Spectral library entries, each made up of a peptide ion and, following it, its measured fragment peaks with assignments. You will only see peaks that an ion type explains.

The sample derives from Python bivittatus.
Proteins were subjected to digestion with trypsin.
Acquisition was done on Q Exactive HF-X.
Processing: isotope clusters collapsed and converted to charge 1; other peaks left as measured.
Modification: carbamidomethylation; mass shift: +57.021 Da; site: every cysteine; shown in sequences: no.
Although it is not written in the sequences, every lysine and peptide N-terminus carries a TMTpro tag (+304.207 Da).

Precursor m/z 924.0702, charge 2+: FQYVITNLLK
120.0810 / 246 immonium F
136.0759 / 119 immonium Y
305.2146 / 313 whole tag
424.2887 / 98 a1
451.3198 / 999 y1
452.2836 / 387 b1
552.3484 / 71 a2
564.4050 / 238 y2
580.3410 / 242 b2
677.4881 / 113 y3
715.4108 / 128 a3
743.4047 / 518 b3
791.5317 / 163 y4
842.4731 / 687 b4
892.5789 / 358 y5
955.5552 / 140 b5
1005.6620 / 282 y6
1056.6053 / 183 b6
1104.7325 / 160 y7
1267.7931 / 75 y8
1283.7313 / 282 b8
How sure: confident